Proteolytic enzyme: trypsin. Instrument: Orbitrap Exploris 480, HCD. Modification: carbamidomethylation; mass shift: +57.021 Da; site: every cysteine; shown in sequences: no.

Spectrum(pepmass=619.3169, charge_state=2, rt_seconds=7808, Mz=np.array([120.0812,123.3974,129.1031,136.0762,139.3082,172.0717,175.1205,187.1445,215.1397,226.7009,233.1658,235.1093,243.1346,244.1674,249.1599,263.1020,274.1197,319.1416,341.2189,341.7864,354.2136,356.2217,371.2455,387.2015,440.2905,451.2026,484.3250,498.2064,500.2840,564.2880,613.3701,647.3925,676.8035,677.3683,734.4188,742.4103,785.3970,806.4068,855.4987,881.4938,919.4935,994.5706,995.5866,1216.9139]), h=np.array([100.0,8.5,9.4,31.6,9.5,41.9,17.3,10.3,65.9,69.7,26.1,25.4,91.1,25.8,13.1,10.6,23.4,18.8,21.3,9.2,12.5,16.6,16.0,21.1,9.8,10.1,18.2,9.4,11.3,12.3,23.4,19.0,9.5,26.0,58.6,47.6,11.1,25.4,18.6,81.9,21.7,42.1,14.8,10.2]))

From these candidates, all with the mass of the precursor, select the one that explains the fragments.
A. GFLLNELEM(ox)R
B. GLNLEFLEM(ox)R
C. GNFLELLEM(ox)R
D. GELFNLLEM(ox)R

Answer C: GNFLELLEM(ox)R.

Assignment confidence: 99%
Explained peaks: 175.1205 y_1 | 451.2026 y_3 | 564.2880 y_4 | 677.3683 y_5 | 806.4068 y_6 | 919.4935 y_7 | 172.0717 b_2 | 319.1416 b_3 | 387.2015 y_3-CH4SO | 500.2840 y_4-CH4SO | 613.3701 y_5-CH4SO | 742.4103 y_6-CH4SO | 855.4987 y_7-CH4SO | 356.2217 LEL internal | 120.0812 imm(F)